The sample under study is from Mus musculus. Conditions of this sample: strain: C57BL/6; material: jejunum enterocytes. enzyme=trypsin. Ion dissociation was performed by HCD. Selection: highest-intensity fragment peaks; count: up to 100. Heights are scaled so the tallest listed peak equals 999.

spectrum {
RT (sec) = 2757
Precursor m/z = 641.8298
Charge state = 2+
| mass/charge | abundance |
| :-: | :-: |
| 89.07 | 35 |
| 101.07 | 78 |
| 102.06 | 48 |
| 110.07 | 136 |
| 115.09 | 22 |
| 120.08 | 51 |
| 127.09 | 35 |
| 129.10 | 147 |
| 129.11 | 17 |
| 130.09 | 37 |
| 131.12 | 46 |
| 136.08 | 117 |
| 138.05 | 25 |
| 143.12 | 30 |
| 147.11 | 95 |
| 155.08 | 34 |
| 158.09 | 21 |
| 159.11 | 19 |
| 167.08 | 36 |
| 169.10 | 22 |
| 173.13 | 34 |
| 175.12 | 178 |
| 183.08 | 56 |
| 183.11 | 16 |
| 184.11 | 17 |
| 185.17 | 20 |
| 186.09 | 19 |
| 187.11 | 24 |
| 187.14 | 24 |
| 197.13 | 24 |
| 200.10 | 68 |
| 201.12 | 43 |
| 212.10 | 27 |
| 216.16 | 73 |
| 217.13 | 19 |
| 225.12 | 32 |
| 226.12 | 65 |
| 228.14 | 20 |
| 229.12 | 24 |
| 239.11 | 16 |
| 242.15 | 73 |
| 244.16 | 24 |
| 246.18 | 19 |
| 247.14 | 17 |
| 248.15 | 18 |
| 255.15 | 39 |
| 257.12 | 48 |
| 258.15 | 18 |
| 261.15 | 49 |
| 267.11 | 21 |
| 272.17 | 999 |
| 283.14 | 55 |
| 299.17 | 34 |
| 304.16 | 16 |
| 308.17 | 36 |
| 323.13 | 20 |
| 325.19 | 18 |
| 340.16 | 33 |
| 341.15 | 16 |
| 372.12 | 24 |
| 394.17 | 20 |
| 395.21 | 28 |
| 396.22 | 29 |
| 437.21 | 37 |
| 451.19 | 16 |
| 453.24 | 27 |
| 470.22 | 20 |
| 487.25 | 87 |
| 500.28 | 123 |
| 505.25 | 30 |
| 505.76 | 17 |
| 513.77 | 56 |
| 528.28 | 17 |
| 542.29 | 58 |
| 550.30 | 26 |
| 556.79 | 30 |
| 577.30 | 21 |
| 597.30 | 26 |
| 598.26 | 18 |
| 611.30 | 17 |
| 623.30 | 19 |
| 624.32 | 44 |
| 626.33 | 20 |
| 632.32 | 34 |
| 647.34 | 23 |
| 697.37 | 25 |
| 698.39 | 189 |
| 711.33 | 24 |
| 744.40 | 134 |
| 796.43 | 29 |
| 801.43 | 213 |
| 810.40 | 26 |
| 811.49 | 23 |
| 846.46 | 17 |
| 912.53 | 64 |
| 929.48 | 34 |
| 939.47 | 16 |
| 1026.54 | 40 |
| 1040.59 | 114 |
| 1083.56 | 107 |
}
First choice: AQGPQGPFPVER (confidence 99%)
Precursor error: -1.2 ppm
Matched intensity: 29%
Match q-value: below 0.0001
Protein: Apoptosis facilitator Bcl-2-like protein 14 (Bcl2l14, Q9CPT0)
Organism: Mus musculus
Residues the ladder does not order: A1-Q2, P7-F8, P9-V10
Fragment matches:
175.12: y1
304.16: y2
500.28: y4
744.40: y6
801.43: y7
929.48: y8
1026.54: y9
513.77: y9++
1083.56: y10
542.29: y10++
200.10: b2
257.12: b3
158.09: y1-NH3
505.25: y9-NH3++
597.30: y11-H2O++
183.08: b2-NH3
239.11: b3-H2O
283.14: internal QGP
340.16: internal GPQG
624.32: internal PQGPFP
101.07: immonium Q
102.06: immonium E
120.08: immonium F
129.11: immonium R
Probable second peptide in the scan: GIHELFVPENK [z=2] - y1 147.11, y2 261.15, b3 308.17, b4 437.21, y4 487.25, b5 550.30, b6 697.37